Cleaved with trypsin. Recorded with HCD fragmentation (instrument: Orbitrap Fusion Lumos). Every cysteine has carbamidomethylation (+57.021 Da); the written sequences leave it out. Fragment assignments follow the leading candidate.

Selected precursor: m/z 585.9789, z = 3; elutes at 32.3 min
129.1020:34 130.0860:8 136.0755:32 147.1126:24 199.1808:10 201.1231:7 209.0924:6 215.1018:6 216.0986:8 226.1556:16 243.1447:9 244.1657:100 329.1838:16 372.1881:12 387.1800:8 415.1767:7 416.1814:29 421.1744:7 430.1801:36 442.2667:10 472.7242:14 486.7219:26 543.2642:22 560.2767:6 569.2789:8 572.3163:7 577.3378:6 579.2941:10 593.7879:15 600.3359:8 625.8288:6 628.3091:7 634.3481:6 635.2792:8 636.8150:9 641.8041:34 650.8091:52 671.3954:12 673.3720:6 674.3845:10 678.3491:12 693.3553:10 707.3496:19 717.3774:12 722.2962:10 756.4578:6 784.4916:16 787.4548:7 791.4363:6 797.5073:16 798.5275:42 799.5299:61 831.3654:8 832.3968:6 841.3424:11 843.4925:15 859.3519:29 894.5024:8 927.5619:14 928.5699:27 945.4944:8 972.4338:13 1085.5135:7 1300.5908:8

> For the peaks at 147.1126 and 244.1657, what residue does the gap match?
Here the gap is 97.0531, a match for proline (P) with its residue mass of 97.0528.

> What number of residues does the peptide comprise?
16 residues in total.

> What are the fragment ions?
{"y2": 244.1657, "b12^2+": 650.8091, "b8^2+": 430.1801, "b12-H2O^2+": 641.8041, "y1-H2O": 129.1020, "immonium Y": 136.0755, "b8": 859.3519, "b9^2+": 486.7219, "y1": 147.1126, "b10^2+": 543.2642, "b13^2+": 707.3496, "int. LTN": 329.1838, "y2-H2O": 226.1556, "y7": 784.4916, "b11^2+": 593.7879, "b9": 972.4338, "b8-H2O": 841.3424, "int. ILTN": 442.2667, "b7": 722.2962, "y1-NH3": 130.0860, "int. TN": 216.0986, "b12": 1300.5908, "a4": 387.1800, "b4": 415.1767, "b8-H2O^2+": 421.1744, "b10": 1085.5135, "y11-NH3^2+": 634.3481}

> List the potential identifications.
YGGHGYSHILTNIVPK [near certain]

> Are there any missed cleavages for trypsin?
The peptide contains none.